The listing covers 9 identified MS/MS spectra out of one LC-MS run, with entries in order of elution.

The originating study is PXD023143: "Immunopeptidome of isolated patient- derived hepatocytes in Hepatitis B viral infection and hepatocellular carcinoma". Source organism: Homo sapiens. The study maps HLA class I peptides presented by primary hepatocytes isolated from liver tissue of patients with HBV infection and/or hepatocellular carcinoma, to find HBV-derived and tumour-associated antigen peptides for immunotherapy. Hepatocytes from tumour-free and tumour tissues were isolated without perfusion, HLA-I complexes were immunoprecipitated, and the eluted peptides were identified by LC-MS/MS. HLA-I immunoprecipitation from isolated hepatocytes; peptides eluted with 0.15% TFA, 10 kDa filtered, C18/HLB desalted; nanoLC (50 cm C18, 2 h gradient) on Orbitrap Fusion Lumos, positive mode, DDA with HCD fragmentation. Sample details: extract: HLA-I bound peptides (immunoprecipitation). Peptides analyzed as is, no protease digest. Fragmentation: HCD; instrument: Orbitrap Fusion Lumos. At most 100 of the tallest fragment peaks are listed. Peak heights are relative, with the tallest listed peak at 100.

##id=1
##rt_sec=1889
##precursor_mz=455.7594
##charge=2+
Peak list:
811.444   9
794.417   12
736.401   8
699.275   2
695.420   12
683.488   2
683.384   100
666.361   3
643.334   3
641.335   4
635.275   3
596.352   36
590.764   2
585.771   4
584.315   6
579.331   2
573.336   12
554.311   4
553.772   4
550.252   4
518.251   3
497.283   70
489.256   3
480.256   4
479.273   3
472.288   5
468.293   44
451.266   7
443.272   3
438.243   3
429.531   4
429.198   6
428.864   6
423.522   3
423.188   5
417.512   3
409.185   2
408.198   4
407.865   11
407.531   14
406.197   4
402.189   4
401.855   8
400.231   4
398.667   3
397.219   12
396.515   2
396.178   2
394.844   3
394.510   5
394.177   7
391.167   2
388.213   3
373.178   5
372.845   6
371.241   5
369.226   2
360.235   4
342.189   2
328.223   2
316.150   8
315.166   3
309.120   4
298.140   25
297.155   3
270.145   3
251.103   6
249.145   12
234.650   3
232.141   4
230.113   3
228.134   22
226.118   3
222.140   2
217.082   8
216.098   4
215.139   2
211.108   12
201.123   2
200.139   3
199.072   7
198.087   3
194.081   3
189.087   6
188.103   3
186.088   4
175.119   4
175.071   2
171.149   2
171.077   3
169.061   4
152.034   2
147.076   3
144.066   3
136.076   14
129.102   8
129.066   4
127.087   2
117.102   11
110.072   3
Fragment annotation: 188.103 [int. QS-CO]; 198.087 [int. QS-H2O]; 200.139 [a2]; 211.108 [b2-NH3]; 216.098 [int. QS]; 226.118 [int. QP]; 228.134 [b2]; 234.650 [y4^2+]; 297.155 [b3-H2O]; 298.140 [b3-NH3]; 315.166 [b3]; 371.241 [y3]; 388.213 [b7-H2O^2+]; 397.219 [b7^2+]; 451.266 [y4-NH3]; 468.293 [y4]; 479.273 [int. QPPR]; 579.331 [y5-NH3]; 596.352 [y5]; 666.361 [y6-NH3]; 683.384 [y6]; 794.417 [y7-NH3]; 811.444 [y7]
Putative peptide: VQSQPPRV
Match confidence: high, 95%
Backbone bonds with an ion: 6 of 7 | Order not fixed by the main ion series: P6-R7

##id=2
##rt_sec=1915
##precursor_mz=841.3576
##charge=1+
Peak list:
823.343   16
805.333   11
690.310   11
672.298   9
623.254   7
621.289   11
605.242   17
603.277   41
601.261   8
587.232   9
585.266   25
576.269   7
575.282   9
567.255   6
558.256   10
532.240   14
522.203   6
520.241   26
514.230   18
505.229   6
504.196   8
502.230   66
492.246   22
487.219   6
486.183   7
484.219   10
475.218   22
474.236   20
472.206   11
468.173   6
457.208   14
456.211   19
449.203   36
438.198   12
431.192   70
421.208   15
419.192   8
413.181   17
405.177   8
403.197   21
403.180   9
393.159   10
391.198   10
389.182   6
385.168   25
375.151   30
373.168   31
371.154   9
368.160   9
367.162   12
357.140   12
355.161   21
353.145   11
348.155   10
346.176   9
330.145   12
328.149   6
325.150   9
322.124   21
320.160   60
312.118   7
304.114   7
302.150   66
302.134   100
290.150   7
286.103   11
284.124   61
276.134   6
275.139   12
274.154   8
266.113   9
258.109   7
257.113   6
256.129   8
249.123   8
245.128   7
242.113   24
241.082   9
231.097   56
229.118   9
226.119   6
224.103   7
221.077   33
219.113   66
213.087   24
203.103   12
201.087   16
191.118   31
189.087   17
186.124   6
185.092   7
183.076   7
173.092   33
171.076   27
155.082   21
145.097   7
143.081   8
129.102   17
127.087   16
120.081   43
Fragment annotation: 120.081 [Imm-F]; 191.118 [a2]; 219.113 [b2]; 221.077 [y2]; 284.124 [int. ATE-H2O]; 302.134 [int. ATE]; 304.114 [y3-H2O]; 320.160 [b3]; 322.124 [y3]; 375.151 [y4-H2O]; 393.159 [y4]; 403.180 [int. TEAT]; 421.208 [a4]; 431.192 [b4-H2O]; 449.203 [b4]; 492.246 [a5]; 502.230 [b5-H2O]; 504.196 [y5-H2O]; 520.241 [b5]; 522.203 [y5]; 603.277 [b6-H2O]; 605.242 [y6-H2O]; 621.289 [b6]; 623.254 [y6]; 690.310 [b7-H2O]; 823.343 [p-H2O]
Putative peptide: FATEATSD
Match confidence: high, 90%
Backbone bonds with an ion: 5 of 7 | Order not fixed by the main ion series: F1-A2, S7-D8

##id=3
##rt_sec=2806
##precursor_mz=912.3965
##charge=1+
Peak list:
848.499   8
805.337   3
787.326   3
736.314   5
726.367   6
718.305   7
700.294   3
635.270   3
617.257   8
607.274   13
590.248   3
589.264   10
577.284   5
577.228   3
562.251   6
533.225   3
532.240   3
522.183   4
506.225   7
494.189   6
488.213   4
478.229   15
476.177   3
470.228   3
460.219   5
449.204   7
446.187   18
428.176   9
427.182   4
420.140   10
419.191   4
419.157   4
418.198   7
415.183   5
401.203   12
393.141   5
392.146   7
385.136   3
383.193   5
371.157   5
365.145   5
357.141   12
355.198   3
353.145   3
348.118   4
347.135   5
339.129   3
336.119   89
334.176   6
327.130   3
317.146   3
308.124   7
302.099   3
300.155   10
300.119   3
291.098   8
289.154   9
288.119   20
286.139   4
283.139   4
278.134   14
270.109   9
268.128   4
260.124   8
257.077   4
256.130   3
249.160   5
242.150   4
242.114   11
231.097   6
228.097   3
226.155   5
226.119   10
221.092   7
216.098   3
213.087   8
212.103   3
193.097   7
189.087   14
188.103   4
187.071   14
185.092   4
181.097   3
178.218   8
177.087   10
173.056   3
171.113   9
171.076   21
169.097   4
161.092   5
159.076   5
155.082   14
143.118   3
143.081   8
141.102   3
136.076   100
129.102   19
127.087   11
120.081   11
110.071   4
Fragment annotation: 136.076 [Imm-Y]; 159.076 [y2-H2O]; 173.056 [b2]; 177.087 [y2]; 260.124 [y3-H2O]; 270.109 [int. GET-H2O]; 278.134 [y3]; 288.119 [int. GET]; 300.155 [int. LGE]; 308.124 [a3]; 334.176 [int. GYL]; 336.119 [b3]; 401.203 [int. LGET]; 446.187 [y5-H2O]; 449.204 [b4]; 478.229 [a5]; 488.213 [b5-H2O]; 506.225 [b5]; 577.284 [y6]; 607.274 [a6]; 617.257 [b6-H2O]; 635.270 [b6]; 718.305 [b7-H2O]; 736.314 [b7]; 805.337 [b8-H2O]
Putative peptide: DGYLGETSA
Match confidence: high, 95%
Backbone bonds with an ion: 6 of 8 | Order not fixed by the main ion series: D1-G2, S8-A9

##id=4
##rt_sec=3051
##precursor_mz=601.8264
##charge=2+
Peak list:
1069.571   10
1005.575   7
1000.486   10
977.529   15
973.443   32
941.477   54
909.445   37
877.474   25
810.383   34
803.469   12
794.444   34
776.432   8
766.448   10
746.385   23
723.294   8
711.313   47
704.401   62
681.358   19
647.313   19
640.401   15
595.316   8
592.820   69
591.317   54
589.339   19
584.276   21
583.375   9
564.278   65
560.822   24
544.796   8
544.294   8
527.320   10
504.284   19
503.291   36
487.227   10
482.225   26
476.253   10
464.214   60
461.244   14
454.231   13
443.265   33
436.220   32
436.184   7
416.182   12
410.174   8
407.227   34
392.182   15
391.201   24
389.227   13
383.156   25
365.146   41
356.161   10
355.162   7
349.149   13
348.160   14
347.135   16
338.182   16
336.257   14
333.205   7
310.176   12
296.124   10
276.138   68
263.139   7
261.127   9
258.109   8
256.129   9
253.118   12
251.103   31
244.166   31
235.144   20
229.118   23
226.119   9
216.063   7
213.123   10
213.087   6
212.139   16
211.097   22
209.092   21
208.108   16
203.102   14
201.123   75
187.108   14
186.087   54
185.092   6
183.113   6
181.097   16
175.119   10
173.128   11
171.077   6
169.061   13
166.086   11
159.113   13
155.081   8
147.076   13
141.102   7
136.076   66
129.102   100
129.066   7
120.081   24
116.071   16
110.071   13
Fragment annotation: 116.071 [y1]; 208.108 [b2-H2O]; 209.092 [b2-NH3]; 226.119 [b2]; 244.166 [y2]; 296.124 [b3-NH3]; 348.160 [int. SIM[Oxidation]]; 383.156 [b4-NH3]; 391.201 [y3]; 461.244 [int. ISIM[Oxidation]]; 476.253 [int. SIM[Oxidation]K]; 482.225 [b5-NH3]; 504.284 [y4]; 527.320 [y5-CH4SO]; 544.294 [b10^2+]; 544.796 [b10^2+ 13C]; 591.317 [y5]; 592.820 [p-H2O^2+]; 640.401 [y6-CH4SO]; 681.358 [b7-H2O]; 704.401 [y6]; 794.444 [b8-H2O]; 803.469 [y7]; 941.477 [b9-H2O]; 977.529 [y9]; 1069.571 [b10-H2O]
Putative peptide: QPSSVISIM[Oxidation]KP
Match confidence: very high, 99%
Backbone bonds with an ion: 8 of 10 | Order not fixed by the main ion series: Q1-P2

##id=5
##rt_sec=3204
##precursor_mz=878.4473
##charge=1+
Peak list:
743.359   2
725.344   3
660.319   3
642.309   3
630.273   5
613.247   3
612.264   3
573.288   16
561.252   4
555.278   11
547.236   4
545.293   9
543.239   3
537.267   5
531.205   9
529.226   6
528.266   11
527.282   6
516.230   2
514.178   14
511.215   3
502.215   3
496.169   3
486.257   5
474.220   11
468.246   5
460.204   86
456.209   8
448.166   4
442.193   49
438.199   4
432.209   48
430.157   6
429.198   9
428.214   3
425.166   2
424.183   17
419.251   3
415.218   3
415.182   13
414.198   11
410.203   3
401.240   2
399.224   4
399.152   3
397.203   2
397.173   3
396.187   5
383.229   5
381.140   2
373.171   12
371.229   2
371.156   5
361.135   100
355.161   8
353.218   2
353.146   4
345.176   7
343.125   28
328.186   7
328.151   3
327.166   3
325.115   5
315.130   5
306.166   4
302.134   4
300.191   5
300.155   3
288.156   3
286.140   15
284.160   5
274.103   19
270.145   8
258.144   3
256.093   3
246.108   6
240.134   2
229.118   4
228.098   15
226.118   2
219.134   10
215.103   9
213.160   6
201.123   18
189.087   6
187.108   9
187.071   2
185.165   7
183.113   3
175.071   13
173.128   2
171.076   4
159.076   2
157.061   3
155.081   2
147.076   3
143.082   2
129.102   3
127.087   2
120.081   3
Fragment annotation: 147.076 [a2]; 159.076 [int. SA]; 171.076 [int. ST-H2O]; 175.071 [b2]; 185.165 [int. VI-CO]; 187.071 [int. AD]; 187.108 [int. DV-CO]; 189.087 [int. ST]; 201.123 [y2-H2O]; 213.160 [int. VI]; 215.103 [int. DV]; 219.134 [y2]; 246.108 [b3]; 256.093 [int. SAD-H2O]; 274.103 [int. SAD]; 286.140 [int. ADV]; 288.156 [y3-H2O]; 300.191 [int. VIS]; 306.166 [y3]; 328.186 [int. DVI]; 343.125 [b4-H2O]; 361.135 [b4]; 373.171 [int. SADV]; 399.224 [int. ADVI]; 401.240 [y4-H2O]; 415.218 [int. DVIS]; 419.251 [y4]; 432.209 [a5]; 442.193 [b5-H2O]; 460.204 [b5]; 545.293 [a6]; 555.278 [b6-H2O]; 573.288 [b6]; 642.309 [b7-H2O]; 660.319 [b7]; 743.359 [b8-H2O]
Putative peptide: SSADVISTV
Match confidence: high, 95%
Backbone bonds with an ion: 6 of 8 | Order not fixed by the main ion series: T8-V9

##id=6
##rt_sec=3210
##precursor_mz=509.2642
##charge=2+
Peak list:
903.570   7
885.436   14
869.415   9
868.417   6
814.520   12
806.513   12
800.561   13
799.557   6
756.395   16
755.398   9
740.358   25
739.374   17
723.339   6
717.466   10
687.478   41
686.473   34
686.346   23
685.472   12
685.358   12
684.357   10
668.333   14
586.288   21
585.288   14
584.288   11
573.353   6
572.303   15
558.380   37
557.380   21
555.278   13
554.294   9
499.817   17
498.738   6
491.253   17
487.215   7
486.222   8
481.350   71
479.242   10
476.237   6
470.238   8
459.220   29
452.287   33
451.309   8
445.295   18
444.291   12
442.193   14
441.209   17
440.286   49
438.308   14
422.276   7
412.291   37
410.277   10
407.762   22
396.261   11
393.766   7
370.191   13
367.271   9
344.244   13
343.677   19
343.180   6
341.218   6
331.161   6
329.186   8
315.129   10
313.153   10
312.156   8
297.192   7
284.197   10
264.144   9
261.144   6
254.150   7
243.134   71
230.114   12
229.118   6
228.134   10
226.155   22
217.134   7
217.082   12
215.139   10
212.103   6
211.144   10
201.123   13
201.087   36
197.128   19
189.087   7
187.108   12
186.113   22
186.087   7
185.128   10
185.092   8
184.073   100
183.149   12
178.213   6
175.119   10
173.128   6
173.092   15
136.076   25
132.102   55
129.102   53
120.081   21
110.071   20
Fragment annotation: 132.102 [y1]; 212.103 [b2-H2O]; 230.114 [b2]; 243.134 [y2-H2O]; 261.144 [y2]; 313.153 [b3-H2O]; 315.129 [int. NAE]; 331.161 [b3]; 441.209 [b4-H2O]; 442.193 [b4-NH3]; 459.220 [b4]; 554.294 [b5-H2O]; 555.278 [b5-NH3]; 572.303 [b5]; 668.333 [b6-H2O]; 686.346 [b6]; 739.374 [b7-H2O]; 740.358 [b7-NH3]; 868.417 [b8-H2O]
Putative peptide: QTTQINAEL
Match confidence: very high, 99%
Backbone bonds with an ion: 7 of 8 | Order not fixed by the main ion series: Q1-T2

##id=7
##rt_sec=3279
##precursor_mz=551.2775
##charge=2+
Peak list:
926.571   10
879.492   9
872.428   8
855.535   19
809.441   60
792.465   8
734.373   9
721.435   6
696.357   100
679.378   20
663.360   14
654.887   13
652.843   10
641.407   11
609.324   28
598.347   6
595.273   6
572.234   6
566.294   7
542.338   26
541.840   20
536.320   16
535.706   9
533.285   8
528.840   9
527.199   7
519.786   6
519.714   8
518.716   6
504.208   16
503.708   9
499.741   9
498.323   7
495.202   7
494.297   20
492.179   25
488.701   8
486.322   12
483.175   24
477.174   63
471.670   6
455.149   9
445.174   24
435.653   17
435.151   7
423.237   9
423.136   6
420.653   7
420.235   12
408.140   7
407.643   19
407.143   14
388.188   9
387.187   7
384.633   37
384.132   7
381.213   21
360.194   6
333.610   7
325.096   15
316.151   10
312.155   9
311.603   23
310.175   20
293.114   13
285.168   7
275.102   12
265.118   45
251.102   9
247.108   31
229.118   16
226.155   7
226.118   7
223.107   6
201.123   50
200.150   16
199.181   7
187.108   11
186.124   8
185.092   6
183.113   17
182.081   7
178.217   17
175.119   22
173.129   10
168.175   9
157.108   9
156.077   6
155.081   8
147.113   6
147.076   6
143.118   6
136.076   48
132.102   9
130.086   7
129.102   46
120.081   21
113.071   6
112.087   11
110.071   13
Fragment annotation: 129.102 [y1-H2O]; 130.086 [y1-NH3]; 136.076 [Imm-Y]; 147.113 [y1]; 265.118 [a2]; 275.102 [b2-H2O]; 293.114 [b2]; 310.175 [y2]; 316.151 [int. LSD]; 381.213 [y3]; 387.187 [int. SDIA]; 388.188 [b3-H2O]; 494.297 [y4]; 609.324 [y5]; 696.357 [y6]; 809.441 [y7]
Putative peptide: EYLSDIAYK
Match confidence: very high, 99%
Backbone bonds with an ion: 7 of 8 | Order not fixed by the main ion series: E1-Y2

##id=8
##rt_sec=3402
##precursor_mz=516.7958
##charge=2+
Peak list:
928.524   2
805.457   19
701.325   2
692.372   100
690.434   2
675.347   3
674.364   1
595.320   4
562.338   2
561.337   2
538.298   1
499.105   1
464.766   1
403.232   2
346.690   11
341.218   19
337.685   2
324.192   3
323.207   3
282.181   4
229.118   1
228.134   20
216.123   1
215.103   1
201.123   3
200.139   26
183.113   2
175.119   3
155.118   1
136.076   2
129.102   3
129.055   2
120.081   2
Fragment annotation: 136.076 [Imm-Y]; 175.119 [y1]; 183.113 [int. TV-H2O]; 200.139 [a2]; 201.123 [int. TV]; 228.134 [b2]; 323.207 [b3-H2O]; 324.192 [b3-NH3]; 337.685 [y6-H2O^2+]; 341.218 [b3]; 346.690 [y6^2+]; 403.232 [y7^2+]; 538.298 [y4]; 595.320 [y5]; 674.364 [y6-H2O]; 675.347 [y6-NH3]; 692.372 [y6]; 805.457 [y7]
Putative peptide: NLLPGTVYR
Match confidence: high, 95%
Backbone bonds with an ion: 5 of 8 | Order not fixed by the main ion series: N1-L2, T6-Y8

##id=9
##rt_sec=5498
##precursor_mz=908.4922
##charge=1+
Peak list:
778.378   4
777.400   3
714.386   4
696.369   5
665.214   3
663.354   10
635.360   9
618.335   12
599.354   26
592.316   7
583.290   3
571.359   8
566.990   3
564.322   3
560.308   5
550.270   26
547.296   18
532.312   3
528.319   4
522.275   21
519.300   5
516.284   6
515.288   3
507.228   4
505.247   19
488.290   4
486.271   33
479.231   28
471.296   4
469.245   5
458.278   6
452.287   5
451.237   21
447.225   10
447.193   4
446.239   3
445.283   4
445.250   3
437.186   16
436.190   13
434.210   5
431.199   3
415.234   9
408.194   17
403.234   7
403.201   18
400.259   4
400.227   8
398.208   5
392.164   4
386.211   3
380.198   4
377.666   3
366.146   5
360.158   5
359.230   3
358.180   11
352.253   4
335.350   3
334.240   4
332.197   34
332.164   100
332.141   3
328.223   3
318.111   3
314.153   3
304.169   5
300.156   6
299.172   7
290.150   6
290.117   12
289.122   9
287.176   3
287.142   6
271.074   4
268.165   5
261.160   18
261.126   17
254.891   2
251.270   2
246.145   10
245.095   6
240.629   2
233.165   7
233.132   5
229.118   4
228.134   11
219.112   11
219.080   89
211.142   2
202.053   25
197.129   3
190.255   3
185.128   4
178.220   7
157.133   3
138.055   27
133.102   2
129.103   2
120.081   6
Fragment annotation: 120.081 [Imm-F]; 219.080 [b2]; 228.134 [y2-H2O]; 246.145 [y2]; 268.165 [b3-CH4SO]; 299.172 [int. ALN]; 304.169 [a3]; 332.164 [b3]; 332.197 [int. LFA]; 359.230 [y3]; 408.194 [int. M[Oxidation]LF]; 415.234 [b4-CH4SO]; 445.283 [int. LFAL]; 446.239 [int. FALN]; 451.237 [a4]; 479.231 [b4]; 486.271 [b5-CH4SO]; 522.275 [a5]; 550.270 [b5]; 560.308 [y5-NH3]; 599.354 [b6-CH4SO]; 635.360 [a6]; 663.354 [b6]; 777.400 [b7]
Putative peptide: AM[Oxidation]LFALNI
Match confidence: high, 95%
Backbone bonds with an ion: 6 of 7 | Order not fixed by the main ion series: A1-M2